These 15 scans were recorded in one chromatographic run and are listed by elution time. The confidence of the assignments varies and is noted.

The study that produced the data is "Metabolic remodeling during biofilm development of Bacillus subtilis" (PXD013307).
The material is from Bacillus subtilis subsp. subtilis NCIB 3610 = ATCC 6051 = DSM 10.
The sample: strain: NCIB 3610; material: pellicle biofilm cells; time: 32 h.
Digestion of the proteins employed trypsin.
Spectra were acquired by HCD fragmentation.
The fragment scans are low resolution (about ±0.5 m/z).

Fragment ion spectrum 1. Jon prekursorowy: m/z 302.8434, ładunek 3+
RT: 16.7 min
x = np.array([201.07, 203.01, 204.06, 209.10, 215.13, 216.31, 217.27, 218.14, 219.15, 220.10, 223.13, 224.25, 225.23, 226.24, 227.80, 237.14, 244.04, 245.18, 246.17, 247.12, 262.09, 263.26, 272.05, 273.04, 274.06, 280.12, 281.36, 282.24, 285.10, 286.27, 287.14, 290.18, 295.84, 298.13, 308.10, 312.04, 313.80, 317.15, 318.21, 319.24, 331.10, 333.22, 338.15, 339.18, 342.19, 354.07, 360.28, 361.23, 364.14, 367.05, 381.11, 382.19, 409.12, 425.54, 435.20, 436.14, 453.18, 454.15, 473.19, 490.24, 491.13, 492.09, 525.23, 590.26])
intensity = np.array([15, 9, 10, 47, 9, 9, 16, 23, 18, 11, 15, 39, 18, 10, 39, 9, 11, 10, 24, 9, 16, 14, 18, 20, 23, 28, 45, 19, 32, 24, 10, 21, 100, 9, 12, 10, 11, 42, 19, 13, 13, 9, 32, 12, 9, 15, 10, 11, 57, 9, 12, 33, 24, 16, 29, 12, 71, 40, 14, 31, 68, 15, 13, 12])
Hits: no reliable match

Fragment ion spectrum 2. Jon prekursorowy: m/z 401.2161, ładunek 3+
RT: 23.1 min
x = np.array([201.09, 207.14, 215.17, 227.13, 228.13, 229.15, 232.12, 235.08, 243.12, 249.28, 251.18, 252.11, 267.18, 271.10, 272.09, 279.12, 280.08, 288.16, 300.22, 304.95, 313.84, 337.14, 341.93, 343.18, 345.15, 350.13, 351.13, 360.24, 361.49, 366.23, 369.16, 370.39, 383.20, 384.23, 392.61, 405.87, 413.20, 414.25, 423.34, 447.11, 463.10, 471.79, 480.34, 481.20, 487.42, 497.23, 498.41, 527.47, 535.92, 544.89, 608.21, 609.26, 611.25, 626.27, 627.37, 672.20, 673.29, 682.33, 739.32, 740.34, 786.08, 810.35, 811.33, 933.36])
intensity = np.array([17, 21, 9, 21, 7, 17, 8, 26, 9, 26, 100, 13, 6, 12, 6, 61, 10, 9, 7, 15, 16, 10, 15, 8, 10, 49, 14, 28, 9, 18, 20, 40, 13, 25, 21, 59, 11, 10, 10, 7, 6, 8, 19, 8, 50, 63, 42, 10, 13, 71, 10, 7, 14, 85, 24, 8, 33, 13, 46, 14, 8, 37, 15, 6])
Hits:
1. IDYAIEHGRK 0.99
Formula: C53H84N16O16 | Theoretical neutral mass: 1200.6251 Da | Matched intensity: 45% | Taxon: Bacillus subtilis
Peak identities: 360.24 (y3); 497.23 (y4); 249.28 (y4(2+)); 626.27 (y5); 313.84 (y5(2+)); 739.32 (y6); 370.39 (y6(2+)); 810.35 (y7); 405.87 (y7(2+)); 271.10 (y7(3+)); 487.42 (y8(2+)); 544.89 (y9(2+)); 229.15 (b2); 463.10 (b4); 201.09 (a2); 627.37 (y5 iso1); 740.34 (y6 iso1); 811.33 (y7 iso1)

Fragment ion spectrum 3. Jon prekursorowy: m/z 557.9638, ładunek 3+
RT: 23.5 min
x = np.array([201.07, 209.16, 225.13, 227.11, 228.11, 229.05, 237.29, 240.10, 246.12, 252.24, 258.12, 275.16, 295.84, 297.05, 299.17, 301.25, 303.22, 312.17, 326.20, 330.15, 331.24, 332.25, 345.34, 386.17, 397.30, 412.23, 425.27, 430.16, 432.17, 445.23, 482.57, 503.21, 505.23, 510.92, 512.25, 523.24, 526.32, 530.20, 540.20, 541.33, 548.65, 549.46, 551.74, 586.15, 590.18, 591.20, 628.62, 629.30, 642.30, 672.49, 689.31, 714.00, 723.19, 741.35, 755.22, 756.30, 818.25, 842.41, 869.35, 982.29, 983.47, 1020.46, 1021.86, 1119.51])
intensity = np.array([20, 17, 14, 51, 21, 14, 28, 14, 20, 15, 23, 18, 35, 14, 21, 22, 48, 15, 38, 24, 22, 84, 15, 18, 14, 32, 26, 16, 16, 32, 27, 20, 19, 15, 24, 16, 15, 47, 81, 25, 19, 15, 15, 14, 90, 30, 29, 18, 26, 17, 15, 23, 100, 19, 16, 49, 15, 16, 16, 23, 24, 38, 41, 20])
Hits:
1. LITSHVSDEVSAEKR as its M+1 isotope 0.99
Formula: C70H119N21O26 | Theoretical neutral mass: 1669.8635 Da | Matched intensity: 38% | Taxon: Bacillus subtilis
Peak identities: 303.22 (y2); 432.17 (y3); 503.21 (y4); 252.24 (y4(2+)); 590.18 (y5); 295.84 (y5(2+)); 689.31 (y6); 345.34 (y6(2+)); 818.25 (y7); 1020.46 (y9); 510.92 (y9(2+)); 1119.51 (y10); 629.30 (y11(2+)); 672.49 (y12(2+)); 723.19 (y13(2+)); 227.11 (b2); 326.20 (b6(2+)); 982.29 (b9); 209.16 (b2-H2O); 397.30 (b4-H2O); 591.20 (y5 iso1)

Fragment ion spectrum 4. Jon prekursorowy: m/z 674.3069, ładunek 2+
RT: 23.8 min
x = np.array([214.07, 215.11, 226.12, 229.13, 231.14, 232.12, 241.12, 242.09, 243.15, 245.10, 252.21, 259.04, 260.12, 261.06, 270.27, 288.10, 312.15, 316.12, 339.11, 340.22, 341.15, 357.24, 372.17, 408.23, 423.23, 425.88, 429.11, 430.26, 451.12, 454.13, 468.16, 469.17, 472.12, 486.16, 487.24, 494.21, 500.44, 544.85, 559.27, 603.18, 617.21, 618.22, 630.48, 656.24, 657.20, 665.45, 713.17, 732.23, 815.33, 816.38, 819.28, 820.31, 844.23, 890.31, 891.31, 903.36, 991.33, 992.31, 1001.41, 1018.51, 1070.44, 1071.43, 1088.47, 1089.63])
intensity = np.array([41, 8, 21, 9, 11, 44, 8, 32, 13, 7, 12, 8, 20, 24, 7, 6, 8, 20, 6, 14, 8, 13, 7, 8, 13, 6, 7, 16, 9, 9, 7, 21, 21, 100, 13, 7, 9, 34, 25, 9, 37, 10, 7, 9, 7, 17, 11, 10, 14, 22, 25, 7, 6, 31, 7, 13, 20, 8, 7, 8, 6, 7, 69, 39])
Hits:
1. QMPTASDMPQNK 0.99
Formula: C54H90N16O20S2 | Theoretical neutral mass: 1346.5959 Da | Matched intensity: 58% | Taxon: Bacillus subtilis
Peak identities: 261.06 (y2); 486.16 (y4); 617.21 (y5); 732.23 (y6); 819.28 (y7); 890.31 (y8); 991.33 (y9); 1088.47 (y10); 544.85 (y10(2+)); 260.12 (b2); 372.17 (y3-NH3); 468.16 (y4-H2O); 469.17 (y4-NH3); 1071.43 (y10-NH3); 242.09 (b2-H2O); 339.11 (b3-H2O); 713.17 (b7-H2O); 844.23 (b8-H2O); 232.12 (a2); 665.45 (precursor-H2O(2+)); 487.24 (y4 iso1); 618.22 (y5 iso1); 820.31 (y7 iso1); 891.31 (y8 iso1); 992.31 (y9 iso1); 1089.63 (y10 iso1)

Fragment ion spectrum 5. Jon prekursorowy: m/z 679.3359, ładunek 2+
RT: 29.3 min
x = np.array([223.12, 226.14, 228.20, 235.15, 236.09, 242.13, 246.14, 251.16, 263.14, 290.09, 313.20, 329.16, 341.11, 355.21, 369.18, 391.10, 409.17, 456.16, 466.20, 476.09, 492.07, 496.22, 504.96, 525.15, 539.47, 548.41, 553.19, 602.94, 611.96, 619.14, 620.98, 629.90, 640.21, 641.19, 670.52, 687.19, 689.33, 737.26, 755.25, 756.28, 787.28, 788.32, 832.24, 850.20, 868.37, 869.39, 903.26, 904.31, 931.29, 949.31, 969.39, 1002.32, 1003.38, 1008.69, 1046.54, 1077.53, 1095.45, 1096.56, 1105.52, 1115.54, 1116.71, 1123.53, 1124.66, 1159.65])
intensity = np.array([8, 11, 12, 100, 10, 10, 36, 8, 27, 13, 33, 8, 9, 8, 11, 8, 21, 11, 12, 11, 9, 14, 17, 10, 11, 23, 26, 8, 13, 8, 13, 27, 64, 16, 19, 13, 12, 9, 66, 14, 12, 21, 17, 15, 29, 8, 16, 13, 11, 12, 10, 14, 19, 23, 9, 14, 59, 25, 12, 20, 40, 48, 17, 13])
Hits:
1. VYSGT(-h2o)LDSGSYVK 0.60
2. VYS(-h2o)GTLDSGSYVK 0.20
Same sequence; the site is what is uncertain.
Peak identities (top candidate): 246.14 (y2); 409.17 (y3); 496.22 (y4); 553.19 (y5); 640.21 (y6); 755.25 (y7); 868.37 (y8); 1095.45 (y11); 548.41 (y11(2+)); 629.90 (y12(2+)); 263.14 (b2); 949.31 (b10); 228.20 (y2-H2O); 737.26 (y7-H2O); 787.28 (b8-H2O); 931.29 (b10-H2O); 235.15 (a2); 670.52 (precursor-H2O(2+)); 641.19 (y6 iso1); 756.28 (y7 iso1); 869.39 (y8 iso1); 1096.56 (y11 iso1)

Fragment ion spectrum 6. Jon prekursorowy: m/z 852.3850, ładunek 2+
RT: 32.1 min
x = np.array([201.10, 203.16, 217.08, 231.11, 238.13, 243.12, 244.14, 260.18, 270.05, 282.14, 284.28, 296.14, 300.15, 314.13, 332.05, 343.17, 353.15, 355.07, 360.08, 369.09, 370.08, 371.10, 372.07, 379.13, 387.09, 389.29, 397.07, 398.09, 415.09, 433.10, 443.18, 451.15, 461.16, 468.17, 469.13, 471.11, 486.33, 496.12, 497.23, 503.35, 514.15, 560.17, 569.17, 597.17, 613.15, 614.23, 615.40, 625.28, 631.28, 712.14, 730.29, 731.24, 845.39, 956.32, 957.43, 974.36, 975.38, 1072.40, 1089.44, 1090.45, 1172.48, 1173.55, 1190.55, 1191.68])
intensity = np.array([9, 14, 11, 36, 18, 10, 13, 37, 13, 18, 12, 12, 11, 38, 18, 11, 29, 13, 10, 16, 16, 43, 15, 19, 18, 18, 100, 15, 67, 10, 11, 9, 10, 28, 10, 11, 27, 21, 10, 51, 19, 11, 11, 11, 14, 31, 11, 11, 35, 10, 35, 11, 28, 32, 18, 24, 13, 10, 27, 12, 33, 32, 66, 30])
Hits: unassigned

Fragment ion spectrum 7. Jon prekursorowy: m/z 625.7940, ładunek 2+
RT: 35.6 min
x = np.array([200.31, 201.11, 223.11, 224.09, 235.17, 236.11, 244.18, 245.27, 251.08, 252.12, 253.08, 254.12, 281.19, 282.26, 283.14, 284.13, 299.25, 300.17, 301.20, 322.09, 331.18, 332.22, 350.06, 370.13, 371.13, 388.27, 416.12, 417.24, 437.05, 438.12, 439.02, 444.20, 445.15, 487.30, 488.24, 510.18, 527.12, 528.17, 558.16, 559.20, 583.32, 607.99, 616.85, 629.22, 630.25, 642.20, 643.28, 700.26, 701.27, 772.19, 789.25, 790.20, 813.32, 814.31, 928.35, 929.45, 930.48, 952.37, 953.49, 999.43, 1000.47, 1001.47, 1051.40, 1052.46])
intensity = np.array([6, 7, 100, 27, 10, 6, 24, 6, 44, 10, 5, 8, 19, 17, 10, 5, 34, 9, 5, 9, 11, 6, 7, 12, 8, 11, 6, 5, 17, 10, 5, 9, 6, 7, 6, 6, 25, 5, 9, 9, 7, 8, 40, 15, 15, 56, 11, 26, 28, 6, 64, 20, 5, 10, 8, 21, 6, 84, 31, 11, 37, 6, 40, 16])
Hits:
1. QAVYFDT(-h2o)PDGR 0.70
2. QAVYFD(-h2o)TPDGR 0.15
Same sequence; the site is what is uncertain.
Taxon: Bacillus subtilis
Peak identities (top candidate): 527.12 (y5); 642.20 (y6); 322.09 (y6(2+)); 789.25 (y7); 952.37 (y8); 1051.40 (y9); 299.25 (b3); 510.18 (y5-NH3); 772.19 (y7-NH3); 281.19 (b3-H2O); 444.20 (b4-H2O or y4); 616.85 (precursor-H2O(2+)); 528.17 (y5 iso1); 643.28 (y6 iso1); 790.20 (y7 iso1); 953.49 (y8 iso1); 1052.46 (y9 iso1)

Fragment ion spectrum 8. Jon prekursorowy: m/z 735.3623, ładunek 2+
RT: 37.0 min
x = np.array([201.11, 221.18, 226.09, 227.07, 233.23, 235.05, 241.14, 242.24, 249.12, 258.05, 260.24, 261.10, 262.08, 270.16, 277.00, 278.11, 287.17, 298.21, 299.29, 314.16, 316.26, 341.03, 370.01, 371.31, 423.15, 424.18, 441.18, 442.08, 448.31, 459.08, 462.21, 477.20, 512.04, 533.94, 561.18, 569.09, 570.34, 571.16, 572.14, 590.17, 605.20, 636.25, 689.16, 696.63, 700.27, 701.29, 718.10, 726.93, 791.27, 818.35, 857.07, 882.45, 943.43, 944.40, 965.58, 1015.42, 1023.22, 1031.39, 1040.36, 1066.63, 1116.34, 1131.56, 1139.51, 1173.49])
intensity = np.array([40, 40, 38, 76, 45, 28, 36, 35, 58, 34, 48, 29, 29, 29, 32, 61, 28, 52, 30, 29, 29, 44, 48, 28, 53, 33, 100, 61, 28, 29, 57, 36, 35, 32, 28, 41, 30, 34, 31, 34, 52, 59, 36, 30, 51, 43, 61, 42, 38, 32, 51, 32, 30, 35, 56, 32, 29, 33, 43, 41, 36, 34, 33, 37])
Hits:
1. PVTGTASGVMGAYMK 0.65
Peak identities: 278.11 (y2); 441.18 (y3); 700.27 (y6); 943.43 (y9); 298.21 (b3); 423.15 (y3-H2O); 270.16 (a3)

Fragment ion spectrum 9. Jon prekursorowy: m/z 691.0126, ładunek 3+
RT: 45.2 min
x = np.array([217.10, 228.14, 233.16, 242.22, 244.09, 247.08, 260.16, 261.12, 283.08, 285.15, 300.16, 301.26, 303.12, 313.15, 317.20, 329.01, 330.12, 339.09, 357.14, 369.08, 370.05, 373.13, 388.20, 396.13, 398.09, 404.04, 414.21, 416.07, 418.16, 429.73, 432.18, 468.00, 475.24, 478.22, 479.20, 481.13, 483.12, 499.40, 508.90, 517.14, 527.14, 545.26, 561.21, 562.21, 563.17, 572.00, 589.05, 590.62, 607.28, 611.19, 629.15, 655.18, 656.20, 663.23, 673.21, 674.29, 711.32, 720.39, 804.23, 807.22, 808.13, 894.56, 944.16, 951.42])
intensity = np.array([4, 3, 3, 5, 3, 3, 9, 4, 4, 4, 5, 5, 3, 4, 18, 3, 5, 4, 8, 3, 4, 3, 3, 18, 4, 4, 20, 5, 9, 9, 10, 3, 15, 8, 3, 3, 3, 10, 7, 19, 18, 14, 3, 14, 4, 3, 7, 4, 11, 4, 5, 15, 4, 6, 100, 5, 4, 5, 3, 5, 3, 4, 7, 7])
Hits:
1. ALDNK(but)VM(ox)FDGSSIEGFVR 0.75
Peak identities: 478.22 (y4); 607.28 (y5); 720.39 (y6); 894.56 (y8); 951.42 (y9); 300.16 (b3); 414.21 (b4); 711.32 (b6); 429.73 (b7(2+)); 396.13 (b4-H2O); 479.20 (y4 iso1)

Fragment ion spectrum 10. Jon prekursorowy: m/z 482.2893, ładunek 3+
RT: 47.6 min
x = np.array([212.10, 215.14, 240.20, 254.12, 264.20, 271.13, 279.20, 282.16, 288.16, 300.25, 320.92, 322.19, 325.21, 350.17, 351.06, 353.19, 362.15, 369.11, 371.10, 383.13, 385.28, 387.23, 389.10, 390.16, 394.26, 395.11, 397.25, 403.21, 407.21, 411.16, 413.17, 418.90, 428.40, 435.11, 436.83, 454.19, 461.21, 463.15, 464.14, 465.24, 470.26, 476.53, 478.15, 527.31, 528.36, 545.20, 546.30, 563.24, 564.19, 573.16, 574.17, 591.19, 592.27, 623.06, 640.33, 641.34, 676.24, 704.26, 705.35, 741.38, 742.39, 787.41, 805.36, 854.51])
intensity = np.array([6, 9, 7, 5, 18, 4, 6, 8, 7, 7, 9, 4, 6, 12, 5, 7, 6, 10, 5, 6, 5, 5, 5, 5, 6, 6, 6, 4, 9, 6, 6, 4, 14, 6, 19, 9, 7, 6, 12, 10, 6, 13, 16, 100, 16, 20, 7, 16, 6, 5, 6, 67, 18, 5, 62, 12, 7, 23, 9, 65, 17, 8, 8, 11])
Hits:
1. KYDAIITLGT(-h2o)VIR 0.85
Formula: C67H113N17O18 | Theoretical neutral mass: 1443.8449 Da | Matched intensity: 66% | Taxon: Bacillus subtilis
Peak identities: 288.16 (y2); 387.23 (y3); 470.26 (y4); 527.31 (y5); 640.33 (y6); 320.92 (y6(2+)); 741.38 (y7); 854.51 (y8); 407.21 (b3); 478.15 (b4); 591.19 (b5); 704.26 (b6); 805.36 (b7); 403.21 (b7(2+)); 271.13 (y2-NH3); 369.11 (y3-H2O); 389.10 (b3-H2O); 787.41 (b7-H2O); 563.24 (a5); 264.20 (y5(2+) or a2); 476.53 (precursor-H2O(3+)); 528.36 (y5 iso1); 592.27 (b5 iso1); 641.34 (y6 iso1); 705.35 (b6 iso1); 742.39 (y7 iso1)

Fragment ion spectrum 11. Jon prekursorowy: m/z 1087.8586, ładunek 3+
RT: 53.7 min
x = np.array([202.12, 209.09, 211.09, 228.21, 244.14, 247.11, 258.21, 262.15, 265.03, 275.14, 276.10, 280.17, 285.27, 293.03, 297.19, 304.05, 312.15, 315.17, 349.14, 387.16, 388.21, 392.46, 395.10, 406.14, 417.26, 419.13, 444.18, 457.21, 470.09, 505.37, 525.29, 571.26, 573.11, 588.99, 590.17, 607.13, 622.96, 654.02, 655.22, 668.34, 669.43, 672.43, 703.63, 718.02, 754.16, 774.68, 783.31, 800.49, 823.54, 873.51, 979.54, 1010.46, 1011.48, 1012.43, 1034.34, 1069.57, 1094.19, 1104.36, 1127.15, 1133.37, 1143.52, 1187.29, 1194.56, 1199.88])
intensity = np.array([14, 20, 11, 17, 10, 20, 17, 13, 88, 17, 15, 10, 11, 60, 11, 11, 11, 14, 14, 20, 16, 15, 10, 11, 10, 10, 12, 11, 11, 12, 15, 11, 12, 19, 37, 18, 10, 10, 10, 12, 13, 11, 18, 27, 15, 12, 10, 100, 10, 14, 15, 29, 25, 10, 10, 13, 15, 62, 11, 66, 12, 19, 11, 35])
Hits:
1. HAAPFQSLHDAC(cam)VIFNEEALPAGEQFSFK as its M+1 isotope 0.75
Peak identities: 265.03 (y4(2+)); 457.21 (y8(2+)); 1010.46 (y9); 1194.56 (y11); 209.09 (b2); 280.17 (b3); 1104.36 (b10); 668.34 (b12(2+)); 718.02 (b13(2+)); 1069.57 (b19(2+)); 262.15 (b3-H2O)

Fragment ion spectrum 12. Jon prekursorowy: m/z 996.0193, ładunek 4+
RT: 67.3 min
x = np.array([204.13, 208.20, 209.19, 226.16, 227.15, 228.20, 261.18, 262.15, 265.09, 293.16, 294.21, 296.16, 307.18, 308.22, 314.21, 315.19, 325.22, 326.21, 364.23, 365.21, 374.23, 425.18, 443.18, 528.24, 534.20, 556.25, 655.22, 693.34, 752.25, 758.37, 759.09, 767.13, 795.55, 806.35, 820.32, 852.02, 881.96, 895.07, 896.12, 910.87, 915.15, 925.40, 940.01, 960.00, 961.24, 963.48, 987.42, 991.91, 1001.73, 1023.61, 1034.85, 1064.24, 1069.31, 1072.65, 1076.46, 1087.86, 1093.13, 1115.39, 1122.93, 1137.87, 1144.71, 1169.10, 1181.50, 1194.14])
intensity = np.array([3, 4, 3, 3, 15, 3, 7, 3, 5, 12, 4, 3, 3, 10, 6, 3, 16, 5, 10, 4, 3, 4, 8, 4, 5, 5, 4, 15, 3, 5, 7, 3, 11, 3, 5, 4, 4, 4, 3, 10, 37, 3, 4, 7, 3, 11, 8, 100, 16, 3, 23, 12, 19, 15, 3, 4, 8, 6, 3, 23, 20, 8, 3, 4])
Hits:
1. QPVPESEIVDNEADALHFAESIGFPVIIR(cit)PAYTLGGK 0.35
2. QPVPESEIVDNEADALHFAESIGFPVIIRPAYTLGGK as its M+1 isotope 0.20
A deamidated peptide is hard to tell from a heavier isotope of the unmodified one.
Peak identities (top candidate): 204.13 (y2); 261.18 (y3); 374.23 (y4); 806.35 (y8); 963.48 (y9); 693.34 (y13(2+)); 795.55 (y15(2+)); 960.00 (y18(2+)); 1069.31 (y20(2+)); 1137.87 (y21(2+)); 1194.14 (y22(2+)); 1001.73 (y28(3+)); 1034.85 (y29(3+)); 1072.65 (y30(3+)); 1144.71 (y32(3+)); 226.16 (b2); 325.22 (b3); 208.20 (b2-H2O); 307.18 (b3-H2O); 308.22 (b3-NH3); 987.42 (b18-H2O(2+) or y19-NH3(2+)); 991.91 (precursor-H2O(4+))

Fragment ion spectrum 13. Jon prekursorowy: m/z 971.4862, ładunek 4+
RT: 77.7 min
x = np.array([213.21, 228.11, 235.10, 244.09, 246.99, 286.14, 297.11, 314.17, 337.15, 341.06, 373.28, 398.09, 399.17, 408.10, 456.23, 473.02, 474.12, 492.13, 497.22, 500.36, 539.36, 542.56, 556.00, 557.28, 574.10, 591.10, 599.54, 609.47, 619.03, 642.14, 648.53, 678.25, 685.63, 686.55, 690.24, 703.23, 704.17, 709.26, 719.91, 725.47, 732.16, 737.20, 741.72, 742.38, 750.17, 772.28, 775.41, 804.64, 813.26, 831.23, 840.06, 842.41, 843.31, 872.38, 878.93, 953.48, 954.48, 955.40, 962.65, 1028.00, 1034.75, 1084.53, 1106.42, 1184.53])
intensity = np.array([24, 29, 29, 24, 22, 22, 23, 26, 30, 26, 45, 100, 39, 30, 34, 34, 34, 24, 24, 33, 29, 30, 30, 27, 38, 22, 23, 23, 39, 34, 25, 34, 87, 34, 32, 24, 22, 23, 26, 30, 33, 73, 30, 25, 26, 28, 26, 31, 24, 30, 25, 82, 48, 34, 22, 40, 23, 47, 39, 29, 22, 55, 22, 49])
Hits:
1. EPQALAQMIENFDINIM(ox)QATPTLWHALVTSEPEK as its M+1 isotope 0.80
Peak identities: 373.28 (y3); 690.24 (y6); 556.00 (y10(2+)); 804.64 (y14(2+)); 1028.00 (y18(2+)); 1084.53 (y19(2+)); 539.36 (b5); 772.28 (y7-NH3); 337.15 (b3-H2O)

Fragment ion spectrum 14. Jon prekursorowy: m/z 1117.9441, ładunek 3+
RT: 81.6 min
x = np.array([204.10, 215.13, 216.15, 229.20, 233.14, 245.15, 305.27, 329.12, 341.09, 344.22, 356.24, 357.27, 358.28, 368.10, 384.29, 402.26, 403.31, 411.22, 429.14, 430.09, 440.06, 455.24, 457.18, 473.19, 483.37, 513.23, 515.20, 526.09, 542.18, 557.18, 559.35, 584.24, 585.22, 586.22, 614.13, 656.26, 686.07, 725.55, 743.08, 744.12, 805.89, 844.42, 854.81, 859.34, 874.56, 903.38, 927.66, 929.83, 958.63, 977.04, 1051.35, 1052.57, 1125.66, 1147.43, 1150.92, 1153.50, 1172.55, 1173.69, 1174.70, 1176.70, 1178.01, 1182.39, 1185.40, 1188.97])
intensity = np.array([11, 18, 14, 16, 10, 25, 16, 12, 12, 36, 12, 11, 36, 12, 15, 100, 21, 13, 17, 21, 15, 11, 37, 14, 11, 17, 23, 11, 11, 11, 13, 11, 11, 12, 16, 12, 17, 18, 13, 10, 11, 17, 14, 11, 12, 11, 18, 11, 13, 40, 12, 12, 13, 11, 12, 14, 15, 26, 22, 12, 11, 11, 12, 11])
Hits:
1. VPFLPVDRLITNDEVEDILNTLTEVLPTGK as its M+1 isotope 0.90
Formula: C151H248N36O49 | Theoretical neutral mass: 3349.8021 Da | Matched intensity: 33% | Taxon: Bacillus subtilis
Peak identities: 204.10 (y2); 305.27 (y3); 402.26 (y4); 515.20 (y5); 614.13 (y6); 844.42 (y8); 1172.55 (y11); 344.22 (b3); 457.18 (b4); 854.81 (b15(2+)); 977.04 (b17(2+)); 1147.43 (b20(2+)); 403.31 (y4 iso1)

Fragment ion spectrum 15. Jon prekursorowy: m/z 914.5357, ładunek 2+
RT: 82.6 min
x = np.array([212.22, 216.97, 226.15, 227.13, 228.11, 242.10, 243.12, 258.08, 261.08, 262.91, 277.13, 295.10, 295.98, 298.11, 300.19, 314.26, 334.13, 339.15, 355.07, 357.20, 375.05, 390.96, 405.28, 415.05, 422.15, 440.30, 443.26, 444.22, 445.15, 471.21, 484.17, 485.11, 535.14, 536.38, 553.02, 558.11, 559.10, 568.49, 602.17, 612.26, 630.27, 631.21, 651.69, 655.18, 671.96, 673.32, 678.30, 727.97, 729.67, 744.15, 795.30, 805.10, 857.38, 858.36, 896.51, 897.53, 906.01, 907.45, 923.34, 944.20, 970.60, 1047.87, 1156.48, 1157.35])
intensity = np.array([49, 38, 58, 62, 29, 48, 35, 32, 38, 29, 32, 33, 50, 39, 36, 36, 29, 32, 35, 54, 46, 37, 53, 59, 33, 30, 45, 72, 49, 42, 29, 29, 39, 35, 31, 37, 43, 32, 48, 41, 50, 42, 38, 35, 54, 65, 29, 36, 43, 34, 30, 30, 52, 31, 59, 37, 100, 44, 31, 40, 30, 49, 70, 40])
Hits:
1. NPYLALSVLLAAGLDGIK 0.99
Formula: C85H142N20O24 | Theoretical neutral mass: 1827.0506 Da | Matched intensity: 18% | Taxon: Bacillus subtilis
Peak identities: 602.17 (y6); 673.32 (y7); 744.15 (y8); 857.38 (y9); 970.60 (y10); 1156.48 (y12); 375.05 (b3); 559.10 (b5); 242.10 (y2-H2O); 1157.35 (y12 iso1)